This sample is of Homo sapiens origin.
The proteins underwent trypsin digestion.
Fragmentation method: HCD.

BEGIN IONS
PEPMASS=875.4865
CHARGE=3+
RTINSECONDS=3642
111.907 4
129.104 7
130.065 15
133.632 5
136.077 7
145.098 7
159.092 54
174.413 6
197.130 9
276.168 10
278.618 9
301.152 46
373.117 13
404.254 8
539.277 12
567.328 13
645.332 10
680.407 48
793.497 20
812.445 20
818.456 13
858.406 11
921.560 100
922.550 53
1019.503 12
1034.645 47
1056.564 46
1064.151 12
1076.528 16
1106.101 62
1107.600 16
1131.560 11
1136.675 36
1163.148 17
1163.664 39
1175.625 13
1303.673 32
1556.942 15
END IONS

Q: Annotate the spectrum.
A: immonium Y 136.077, a2 145.098, immonium W 159.092, y2 276.168, b3 301.152, y3 404.254, y4 567.328, y5 680.407, y6 793.497, y8 921.560, y9 1034.645, y17^2 1056.564, b9 1076.528, y18^2 1106.101, b10 1175.625, b11 1303.673

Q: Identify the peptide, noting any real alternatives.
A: TAQLVYDREVQWTLGAILYKTR (99%)

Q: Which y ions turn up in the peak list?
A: y2, y3, y4, y5, y6, y8, y9, y17 and y18.

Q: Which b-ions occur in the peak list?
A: b3, b9, b10 and b11.

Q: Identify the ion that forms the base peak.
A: At m/z 921.560: y8, corresponding to the last 8 residues (GAILYKTR), charge 1+.

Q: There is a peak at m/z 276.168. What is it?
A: The signal at m/z 276.168 is annotated y2: the last 2 residues (TR), charge 1+.